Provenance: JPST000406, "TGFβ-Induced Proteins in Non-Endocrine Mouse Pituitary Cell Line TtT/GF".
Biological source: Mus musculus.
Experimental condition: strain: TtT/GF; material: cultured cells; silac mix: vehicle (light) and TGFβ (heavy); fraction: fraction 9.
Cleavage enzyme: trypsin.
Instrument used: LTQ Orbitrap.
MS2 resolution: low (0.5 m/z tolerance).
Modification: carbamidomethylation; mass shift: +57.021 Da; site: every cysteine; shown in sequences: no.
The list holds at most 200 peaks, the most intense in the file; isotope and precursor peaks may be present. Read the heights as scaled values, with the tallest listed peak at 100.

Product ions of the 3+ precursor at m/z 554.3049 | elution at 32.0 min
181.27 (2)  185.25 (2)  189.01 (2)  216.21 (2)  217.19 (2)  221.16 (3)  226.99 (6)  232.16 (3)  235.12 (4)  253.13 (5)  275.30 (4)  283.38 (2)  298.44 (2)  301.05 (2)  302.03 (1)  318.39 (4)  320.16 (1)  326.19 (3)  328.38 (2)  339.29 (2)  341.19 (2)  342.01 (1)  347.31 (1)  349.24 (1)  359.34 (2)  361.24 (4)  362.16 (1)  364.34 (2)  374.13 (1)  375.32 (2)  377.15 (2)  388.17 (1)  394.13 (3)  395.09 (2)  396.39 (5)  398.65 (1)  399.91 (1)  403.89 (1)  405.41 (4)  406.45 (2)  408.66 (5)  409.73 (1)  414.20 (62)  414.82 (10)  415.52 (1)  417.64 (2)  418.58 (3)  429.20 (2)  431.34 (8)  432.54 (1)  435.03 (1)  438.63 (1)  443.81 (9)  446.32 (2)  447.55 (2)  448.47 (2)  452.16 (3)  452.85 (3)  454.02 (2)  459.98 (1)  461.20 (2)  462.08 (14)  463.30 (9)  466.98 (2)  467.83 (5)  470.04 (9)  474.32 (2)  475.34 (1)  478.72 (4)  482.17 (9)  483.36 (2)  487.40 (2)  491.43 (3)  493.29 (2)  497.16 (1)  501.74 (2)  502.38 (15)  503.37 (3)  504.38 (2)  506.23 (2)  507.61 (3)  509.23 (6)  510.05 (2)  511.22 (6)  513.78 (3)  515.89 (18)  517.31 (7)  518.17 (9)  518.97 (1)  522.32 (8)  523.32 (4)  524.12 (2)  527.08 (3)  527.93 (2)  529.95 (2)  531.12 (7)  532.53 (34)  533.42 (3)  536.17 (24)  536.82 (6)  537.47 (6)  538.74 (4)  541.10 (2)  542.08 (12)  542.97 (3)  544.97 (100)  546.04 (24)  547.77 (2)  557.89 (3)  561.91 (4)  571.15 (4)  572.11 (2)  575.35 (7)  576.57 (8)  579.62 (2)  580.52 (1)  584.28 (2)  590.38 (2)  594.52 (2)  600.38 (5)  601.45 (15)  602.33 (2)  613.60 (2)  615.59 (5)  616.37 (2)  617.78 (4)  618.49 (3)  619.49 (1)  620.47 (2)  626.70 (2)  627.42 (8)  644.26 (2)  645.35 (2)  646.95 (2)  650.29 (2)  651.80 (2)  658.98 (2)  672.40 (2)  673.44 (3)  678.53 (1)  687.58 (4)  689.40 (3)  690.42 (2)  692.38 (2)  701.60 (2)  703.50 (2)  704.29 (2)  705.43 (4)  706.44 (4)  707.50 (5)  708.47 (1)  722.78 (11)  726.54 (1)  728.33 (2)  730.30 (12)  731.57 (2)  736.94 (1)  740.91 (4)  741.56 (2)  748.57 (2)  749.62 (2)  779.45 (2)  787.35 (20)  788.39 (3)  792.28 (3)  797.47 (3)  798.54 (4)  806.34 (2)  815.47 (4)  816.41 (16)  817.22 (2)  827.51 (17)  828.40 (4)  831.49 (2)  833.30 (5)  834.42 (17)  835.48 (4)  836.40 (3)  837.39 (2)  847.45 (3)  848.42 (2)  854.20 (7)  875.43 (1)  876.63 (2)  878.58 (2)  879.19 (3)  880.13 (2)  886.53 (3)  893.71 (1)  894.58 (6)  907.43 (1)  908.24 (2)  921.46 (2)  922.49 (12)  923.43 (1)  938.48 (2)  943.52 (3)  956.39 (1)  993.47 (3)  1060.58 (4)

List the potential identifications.
DTGK(+6)TPVEPEVAIHR(+6) 99%

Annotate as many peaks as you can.
ion	m/z
y(3)	431.34
y(4)	502.38
y(5)	601.45
y(6)	730.30
y(7)	827.51
y(7)(2+)	414.20
y(11)(2+)	627.42
y(13)(2+)	722.78
b(5)	509.23
b(7)	705.43
b(8)	834.42
b(10)	1060.58
b(8)-18	816.41
y(3)+i	432.54
y(4)+i	503.37
b(5)+i	510.05
y(5)+i	602.33
b(8)-18+i	817.22
y(7)+i	828.40
b(8)+i	835.48

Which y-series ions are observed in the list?
y3, y4, y5, y6, y7, y11 and y13.

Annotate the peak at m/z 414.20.
The identity of the m/z 414.20 peak is y(7)(2+): the last 7 residues (PEVAIHR), charge 2+.

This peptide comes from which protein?
Small ribosomal subunit protein uS10 (Rps20, P60867), residues 5 to 19.